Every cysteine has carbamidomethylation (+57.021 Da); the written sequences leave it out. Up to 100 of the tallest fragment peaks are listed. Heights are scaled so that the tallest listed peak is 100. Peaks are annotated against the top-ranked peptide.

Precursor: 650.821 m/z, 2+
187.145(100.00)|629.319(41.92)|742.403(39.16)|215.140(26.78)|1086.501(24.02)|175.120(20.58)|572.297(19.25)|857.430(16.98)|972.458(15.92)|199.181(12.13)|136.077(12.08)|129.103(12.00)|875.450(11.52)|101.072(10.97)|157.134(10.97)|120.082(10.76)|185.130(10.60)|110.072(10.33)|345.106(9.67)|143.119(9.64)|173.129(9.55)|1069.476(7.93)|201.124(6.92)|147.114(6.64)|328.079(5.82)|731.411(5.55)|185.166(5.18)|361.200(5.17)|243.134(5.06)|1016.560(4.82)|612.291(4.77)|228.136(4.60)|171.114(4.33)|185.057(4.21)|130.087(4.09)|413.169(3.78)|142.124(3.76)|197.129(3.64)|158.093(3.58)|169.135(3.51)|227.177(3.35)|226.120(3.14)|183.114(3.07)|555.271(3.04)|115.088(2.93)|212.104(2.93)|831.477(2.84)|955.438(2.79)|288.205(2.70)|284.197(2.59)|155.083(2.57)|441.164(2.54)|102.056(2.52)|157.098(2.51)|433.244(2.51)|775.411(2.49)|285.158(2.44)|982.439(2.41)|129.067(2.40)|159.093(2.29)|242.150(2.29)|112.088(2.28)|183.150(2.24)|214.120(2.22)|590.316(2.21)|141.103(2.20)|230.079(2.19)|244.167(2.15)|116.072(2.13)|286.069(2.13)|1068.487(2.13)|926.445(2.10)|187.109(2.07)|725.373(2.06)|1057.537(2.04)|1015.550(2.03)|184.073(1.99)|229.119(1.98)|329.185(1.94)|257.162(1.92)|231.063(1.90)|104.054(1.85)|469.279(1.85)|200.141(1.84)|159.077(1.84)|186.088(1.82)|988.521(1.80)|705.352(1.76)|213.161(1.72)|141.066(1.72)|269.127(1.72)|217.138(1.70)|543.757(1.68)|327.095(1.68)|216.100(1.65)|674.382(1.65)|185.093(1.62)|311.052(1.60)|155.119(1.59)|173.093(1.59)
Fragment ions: 175.12 -> y1 | 361.20 -> y2 | 572.30 -> y4 | 629.32 -> y5 | 742.40 -> y6 | 857.43 -> y7 | 972.46 -> y8 | 1086.50 -> y9 | 543.76 -> y9++ | 215.14 -> b2 | 329.19 -> b3 | 158.09 -> y1-NH3 | 555.27 -> y4-NH3 | 612.29 -> y5-NH3 | 725.37 -> y6-NH3 | 955.44 -> y8-NH3 | 1068.49 -> y9-H2O | 1069.48 -> y9-NH3 | 197.13 -> b2-H2O | 187.15 -> a2 | 143.12 -> LG-CO internal | 155.08 -> GP internal | 171.11 -> LG internal | 200.14 -> LN-CO internal | 201.12 -> DL-CO internal | 212.10 -> PN internal | 228.14 -> LN internal | 229.12 -> DL internal | 230.08 -> NN[+0.9840] internal | 231.06 -> N[+0.9840]D internal | 269.13 -> GPN internal | 345.11 -> NN[+0.9840]D internal | 112.09 -> imm. R-NH3 | 159.09 -> imm. W
Best hit: TLNN[+0.9840]DLGPNWR (confidence 0.99)
Mods: deamidation on N4
Calculated mass: 1299.6208 Da
Bond coverage: 8 of 10
From protein: Atypical kinase COQ8A, mitochondrial (COQ8A, Q8NI60)
Position in protein: 315-325
Taxon: Homo sapiens

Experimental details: Source species: Homo sapiens. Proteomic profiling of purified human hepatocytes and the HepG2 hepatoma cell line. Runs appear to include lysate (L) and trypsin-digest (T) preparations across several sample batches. Experimental condition: method: Q Exactive, LC-MS/MS. Proteolysis was carried out with trypsin. Ions fragmented via HCD.